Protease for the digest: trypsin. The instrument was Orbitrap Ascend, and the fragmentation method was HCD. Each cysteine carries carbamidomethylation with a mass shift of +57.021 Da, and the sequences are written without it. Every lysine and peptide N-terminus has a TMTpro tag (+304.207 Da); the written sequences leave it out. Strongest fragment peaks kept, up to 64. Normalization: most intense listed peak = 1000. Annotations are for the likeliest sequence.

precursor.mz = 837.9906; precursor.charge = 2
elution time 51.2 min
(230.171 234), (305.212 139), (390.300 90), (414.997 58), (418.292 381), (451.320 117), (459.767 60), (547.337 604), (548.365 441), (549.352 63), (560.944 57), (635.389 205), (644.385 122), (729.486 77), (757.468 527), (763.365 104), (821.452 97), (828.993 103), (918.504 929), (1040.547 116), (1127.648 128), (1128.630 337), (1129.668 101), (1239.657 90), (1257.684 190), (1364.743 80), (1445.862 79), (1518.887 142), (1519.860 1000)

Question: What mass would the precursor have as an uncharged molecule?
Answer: 1673.967 Da, where the mass equals 2 times (m/z − 1.00728).

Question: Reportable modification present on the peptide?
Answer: No, none.

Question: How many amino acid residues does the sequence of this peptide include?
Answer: 10 residues.

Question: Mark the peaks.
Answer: y6 918.504, b2 547.337, b4 757.468, y2 548.365, b1 418.292, y8 1128.630, y3 635.389, y9 1257.684, whole tag 305.212, b3 644.385, y1 451.320, precursor-H2O++ 828.993, y5 821.452, y9-H2O 1239.657, a1 390.300, y6++ 459.767

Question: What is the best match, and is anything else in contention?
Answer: IEPIPGESPK 0.99

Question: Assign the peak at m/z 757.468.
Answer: The peak at m/z 757.468 is assigned to b4, which represents the first 4 residues (IEPI), charge 1+.

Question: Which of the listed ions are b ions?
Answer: b1, b2, b3 and b4.

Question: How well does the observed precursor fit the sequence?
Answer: Theory gives m/z 837.9997; the error is then -10.9 ppm.

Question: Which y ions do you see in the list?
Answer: y1, y2, y3, y5, y6, y8 and y9.